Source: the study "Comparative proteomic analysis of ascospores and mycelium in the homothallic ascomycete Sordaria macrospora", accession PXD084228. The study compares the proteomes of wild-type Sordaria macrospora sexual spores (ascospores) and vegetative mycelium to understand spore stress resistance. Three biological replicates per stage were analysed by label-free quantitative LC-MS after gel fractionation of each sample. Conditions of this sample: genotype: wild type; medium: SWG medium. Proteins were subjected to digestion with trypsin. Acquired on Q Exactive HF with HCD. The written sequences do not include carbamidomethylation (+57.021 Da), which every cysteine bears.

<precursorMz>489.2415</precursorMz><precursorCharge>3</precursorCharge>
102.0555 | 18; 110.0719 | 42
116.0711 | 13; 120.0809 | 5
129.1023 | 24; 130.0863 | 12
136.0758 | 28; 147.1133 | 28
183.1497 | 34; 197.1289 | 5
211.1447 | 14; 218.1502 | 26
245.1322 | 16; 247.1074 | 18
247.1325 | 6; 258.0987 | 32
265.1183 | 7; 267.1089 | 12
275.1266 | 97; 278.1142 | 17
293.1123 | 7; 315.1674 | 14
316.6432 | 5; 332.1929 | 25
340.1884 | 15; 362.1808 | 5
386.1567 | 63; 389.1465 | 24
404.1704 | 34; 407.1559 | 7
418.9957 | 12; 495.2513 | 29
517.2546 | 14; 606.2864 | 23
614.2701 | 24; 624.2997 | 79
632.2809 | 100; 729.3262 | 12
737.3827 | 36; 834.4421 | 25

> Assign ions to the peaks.
147.1133 (y1 +K) | 218.1502 (y2 +A) | 332.1929 (y3 +N) | 495.2513 (y4 +Y) | 624.2997 (y5 +E) | 737.3827 (y6 +L) | 834.4421 (y7 +P) | 275.1266 (b2 +HH) | 404.1704 (b3 +E) | 517.2546 (b4 +I) | 632.2809 (b5 +D) | 316.6432 (b5^2) | 729.3262 (b6 +P) | 129.1023 (y1-H2O) | 130.0863 (y1-NH3) | 315.1674 (y3-NH3) | 606.2864 (y5-H2O) | 386.1567 (b3-H2O) | 614.2701 (b5-H2O) | 247.1325 (a2) | 183.1497 (int PL-CO) | 211.1447 (int PL) | 265.1183 (int EY-CO) | 267.1089 (int HE) | 278.1142 (int YN) | 293.1123 (int EY) | 340.1884 (int PLE) | 389.1465 (int EYN-H2O) | 407.1559 (int EYN) | 102.0555 (immonium E) | 110.0719 (immonium H) | 136.0758 (immonium Y)

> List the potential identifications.
HHEIDPLEYNAK, 0.99

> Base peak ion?
It is b5 at m/z 632.2809: the first 5 residues (HHEID), charge 1+.

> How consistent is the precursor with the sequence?
Calculation gives m/z 489.2405, hence an error of +2.0 ppm.